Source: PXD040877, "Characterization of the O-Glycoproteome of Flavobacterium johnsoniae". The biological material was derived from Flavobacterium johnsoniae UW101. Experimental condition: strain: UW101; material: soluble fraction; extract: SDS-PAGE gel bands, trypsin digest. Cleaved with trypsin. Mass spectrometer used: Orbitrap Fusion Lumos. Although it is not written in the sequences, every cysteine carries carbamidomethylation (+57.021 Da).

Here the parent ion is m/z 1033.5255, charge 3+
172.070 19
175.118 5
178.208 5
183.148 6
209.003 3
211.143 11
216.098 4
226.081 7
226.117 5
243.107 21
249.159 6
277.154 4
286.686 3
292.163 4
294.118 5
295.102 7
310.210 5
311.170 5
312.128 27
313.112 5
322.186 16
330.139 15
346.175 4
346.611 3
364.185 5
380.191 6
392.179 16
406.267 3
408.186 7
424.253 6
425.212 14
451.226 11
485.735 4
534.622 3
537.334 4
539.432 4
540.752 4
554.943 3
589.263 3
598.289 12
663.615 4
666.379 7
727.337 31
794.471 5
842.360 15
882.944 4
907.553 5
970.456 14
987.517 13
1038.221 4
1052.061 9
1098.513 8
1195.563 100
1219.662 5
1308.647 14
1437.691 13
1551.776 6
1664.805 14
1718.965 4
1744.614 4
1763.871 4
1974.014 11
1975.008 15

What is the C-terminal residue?
Arginine (R)

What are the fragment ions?
175.118 -> y1 +R | 322.186 -> y2 +F | 451.226 -> y3 +E | 226.117 -> y3^2 | 727.337 -> y5 +FE | 842.360 -> y6 +D | 970.456 -> y7 +K | 485.735 -> y7^2 | 1098.513 -> y8 +Q | 1195.563 -> y9 +P | 598.289 -> y9^2 | 1308.647 -> y10 +I | 1437.691 -> y11 +E | 1664.805 -> y13 +NL | 1763.871 -> y14 +V | 1974.014 -> y16 +PL | 987.517 -> y16^2 | 172.070 -> b2 +NG | 243.107 -> b3 +A | 330.139 -> b4 +S | 540.752 -> y8-18^2 | 226.081 -> b3-17 | 312.128 -> b4-18 | 313.112 -> b4-17 | 425.212 -> b5-18 | 589.263 -> b6-17 | 183.148 -> internal-PL-28 | 211.143 -> internal-PL | 216.098 -> internal-GAS | 249.159 -> internal-IY-28 | 277.154 -> internal-IY | 292.163 -> internal-YK | 310.210 -> internal-PLV | 346.175 -> internal-SIY-18 | 364.185 -> internal-SIY | 392.179 -> internal-YID | 424.253 -> internal-PLVN | 537.334 -> internal-PLVNL | 666.379 -> internal-PLVNLE | 1975.008 -> y16+i

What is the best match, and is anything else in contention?
NGASIYIDYKPLVNLEIPQKDFEEFR
Assignment confidence: 99%

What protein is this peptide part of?
DUF3857 domain-containing protein (Fjoh_1568, A5FJM6), residues 613 to 638.

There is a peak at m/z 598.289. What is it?
m/z: 598.289 | Ion: y9^2 | Description: the last 9 residues (PQKDFEEFR), charge 2+

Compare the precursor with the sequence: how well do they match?
Error -6.9 ppm vs. calculated m/z 1033.5326.

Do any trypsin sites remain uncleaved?
The count is 1, after K20.